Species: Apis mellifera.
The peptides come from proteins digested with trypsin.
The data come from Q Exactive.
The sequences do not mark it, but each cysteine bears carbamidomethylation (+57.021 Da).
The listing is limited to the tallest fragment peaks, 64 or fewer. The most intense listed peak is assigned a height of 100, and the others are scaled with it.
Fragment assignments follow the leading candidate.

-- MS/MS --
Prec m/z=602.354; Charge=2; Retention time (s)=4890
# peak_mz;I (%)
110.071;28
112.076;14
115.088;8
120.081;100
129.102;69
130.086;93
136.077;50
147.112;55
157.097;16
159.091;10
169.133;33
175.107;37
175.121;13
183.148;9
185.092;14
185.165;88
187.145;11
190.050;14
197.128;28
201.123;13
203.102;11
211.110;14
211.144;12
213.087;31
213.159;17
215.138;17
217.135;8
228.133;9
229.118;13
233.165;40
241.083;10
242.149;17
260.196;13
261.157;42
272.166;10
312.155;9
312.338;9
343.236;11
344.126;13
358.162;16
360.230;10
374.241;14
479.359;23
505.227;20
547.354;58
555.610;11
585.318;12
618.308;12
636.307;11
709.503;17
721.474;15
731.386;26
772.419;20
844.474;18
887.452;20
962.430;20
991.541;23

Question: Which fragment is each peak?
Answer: 120.081 -> F immonium, 129.102 -> y1-H2O+, 130.086 -> y1-NH3+, 147.112 -> y1+, 185.165 -> a2+, 213.159 -> b2+, 261.157 -> y2+, 358.162 -> int LED, 360.230 -> b3+, 374.241 -> y3+, 505.227 -> int FLED, 585.318 -> y5-NH3+, 731.386 -> y6+, 844.474 -> y7+, 991.541 -> y8+

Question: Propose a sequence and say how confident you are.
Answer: VIFLEDILNK, probability 99%

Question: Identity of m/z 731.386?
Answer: m/z 731.386 represents y6+, namely the last 6 residues (EDILNK), charge 1+.

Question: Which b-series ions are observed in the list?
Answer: b2 and b3.